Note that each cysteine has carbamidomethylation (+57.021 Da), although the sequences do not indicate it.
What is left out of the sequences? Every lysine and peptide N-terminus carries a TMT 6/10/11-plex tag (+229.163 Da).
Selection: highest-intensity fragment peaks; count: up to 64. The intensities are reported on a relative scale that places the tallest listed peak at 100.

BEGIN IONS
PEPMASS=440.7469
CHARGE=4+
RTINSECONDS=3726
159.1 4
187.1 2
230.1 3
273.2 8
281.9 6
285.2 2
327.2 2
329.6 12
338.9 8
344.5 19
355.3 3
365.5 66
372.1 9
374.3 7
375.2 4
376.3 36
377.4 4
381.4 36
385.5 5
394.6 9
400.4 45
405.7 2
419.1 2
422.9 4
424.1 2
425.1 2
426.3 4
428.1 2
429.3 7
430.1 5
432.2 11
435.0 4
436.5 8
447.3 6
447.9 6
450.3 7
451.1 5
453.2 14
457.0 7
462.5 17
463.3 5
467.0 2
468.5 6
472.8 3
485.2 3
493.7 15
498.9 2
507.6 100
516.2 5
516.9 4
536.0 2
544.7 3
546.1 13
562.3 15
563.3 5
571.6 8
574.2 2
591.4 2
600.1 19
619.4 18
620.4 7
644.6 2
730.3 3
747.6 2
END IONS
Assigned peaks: 376.3 is y1, 562.3 is y2, 619.4 is y3, 365.5 is b4^2+, 507.6 is b6^2+, 571.6 is b7^2+, 381.4 is b7^3+, 600.1 is b8^2+, 400.4 is b8^3+, 462.5 is b9^3+, 436.5 is p-H2O^4+, 159.1 is immonium W, 377.4 is y1 13C, 563.3 is y2 13C, 620.4 is y3 13C
Possible peptides:
1. DRLDFHQGWK (0.99)
Monoisotopic mass: 1758.9571 Da; Precursor error: +0.8 ppm; Bonds covered: 5 of 9; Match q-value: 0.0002; Source protein: Sentrin-specific protease 3 (SENP3, Q9H4L4); Taxon: Homo sapiens; Observed mass: 1758.958 Da

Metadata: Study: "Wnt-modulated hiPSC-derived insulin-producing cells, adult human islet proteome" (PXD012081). The sample derives from Homo sapiens. Experimental condition: run type: fraction series; material: hiPSC-derived pancreatic endocrine cells and adult pancreatic islets (mixed in TMT pool); extract: basic pH reversed-phase peptide fraction. Peptides were produced with trypsin as the protease. The instrument was Orbitrap Fusion, and the fragmentation method was CID. MS2 resolution: low (0.5 m/z tolerance).